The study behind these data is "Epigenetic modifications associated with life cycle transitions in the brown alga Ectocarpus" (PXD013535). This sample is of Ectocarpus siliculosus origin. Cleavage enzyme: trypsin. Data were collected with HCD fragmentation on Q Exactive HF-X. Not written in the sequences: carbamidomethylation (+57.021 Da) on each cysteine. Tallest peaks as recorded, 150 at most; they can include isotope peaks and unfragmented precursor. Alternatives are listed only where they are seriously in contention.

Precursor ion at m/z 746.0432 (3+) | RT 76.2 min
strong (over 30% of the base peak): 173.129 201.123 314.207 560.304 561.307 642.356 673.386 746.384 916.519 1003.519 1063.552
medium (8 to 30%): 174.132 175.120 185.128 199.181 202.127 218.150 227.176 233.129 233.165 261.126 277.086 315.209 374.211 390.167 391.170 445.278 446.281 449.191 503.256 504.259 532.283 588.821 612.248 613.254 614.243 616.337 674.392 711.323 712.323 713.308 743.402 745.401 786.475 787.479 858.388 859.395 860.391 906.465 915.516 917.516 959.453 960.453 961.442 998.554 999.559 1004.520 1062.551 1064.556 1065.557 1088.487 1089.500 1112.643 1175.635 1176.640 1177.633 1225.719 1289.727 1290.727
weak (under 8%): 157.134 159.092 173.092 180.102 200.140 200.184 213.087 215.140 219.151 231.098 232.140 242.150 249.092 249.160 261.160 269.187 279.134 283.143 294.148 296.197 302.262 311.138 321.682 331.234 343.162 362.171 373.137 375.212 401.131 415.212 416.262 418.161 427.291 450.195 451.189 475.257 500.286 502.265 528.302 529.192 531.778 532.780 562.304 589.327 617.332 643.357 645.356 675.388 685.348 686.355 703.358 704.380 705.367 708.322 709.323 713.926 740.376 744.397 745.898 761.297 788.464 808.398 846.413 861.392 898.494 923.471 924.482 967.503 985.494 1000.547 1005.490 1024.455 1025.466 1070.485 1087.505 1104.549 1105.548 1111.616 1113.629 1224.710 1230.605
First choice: LATELGLDATM[Oxidation]TPYTPEALGR
ID confidence: 90%
Close rivals: none found
Chemical formula: C97H158N24O34S
Calculated monoisotopic mass: 2235.1093 Da
Precursor mass error: -0.7 ppm
Intensity explained: 9%
Source protein: Alkaline phosphatase (Esi_0016_0048, D7FLI4)
Location: 319-339
Precursor neutral mass: 2235.108 Da
Specificity: one end was not made by the enzyme
Ion assignments: 157.134 -> a2, 175.120 -> y1, 185.128 -> b2, 232.140 -> y2, 321.682 -> y6(2+), 416.262 -> y4, 502.265 -> y9(2+), 528.302 -> b5, 642.356 -> y6, 643.357 -> y6 iso1, 740.376 -> parent-NH3(3+), 743.402 -> y7, 906.465 -> y8, 967.503 -> b10-H2O, 1003.519 -> y9, 1004.520 -> y9 iso1